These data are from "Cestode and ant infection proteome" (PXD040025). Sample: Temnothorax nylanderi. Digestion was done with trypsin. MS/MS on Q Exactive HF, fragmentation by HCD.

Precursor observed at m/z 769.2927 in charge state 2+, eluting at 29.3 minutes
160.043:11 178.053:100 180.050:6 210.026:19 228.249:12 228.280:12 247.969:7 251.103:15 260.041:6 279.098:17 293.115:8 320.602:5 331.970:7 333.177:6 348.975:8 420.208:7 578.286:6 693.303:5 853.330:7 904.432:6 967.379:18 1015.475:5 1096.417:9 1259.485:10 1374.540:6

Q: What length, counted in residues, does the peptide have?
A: The peptide is 13 residues long.

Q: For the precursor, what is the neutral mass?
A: 1536.571 Da, from (m/z − 1.00728) × 2.

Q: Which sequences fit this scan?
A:
- YDYENC[Carbamidomethyl]DSASADK (high, 99%)

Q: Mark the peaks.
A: 251.103 is a2; 279.098 is b2; 333.177 is y3; 420.208 is y4; 578.286 is y6; 693.303 is y7; 853.330 is y8; 967.379 is y9; 1096.417 is y10; 1259.485 is y11

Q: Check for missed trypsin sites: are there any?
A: None present.

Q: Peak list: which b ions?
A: b2.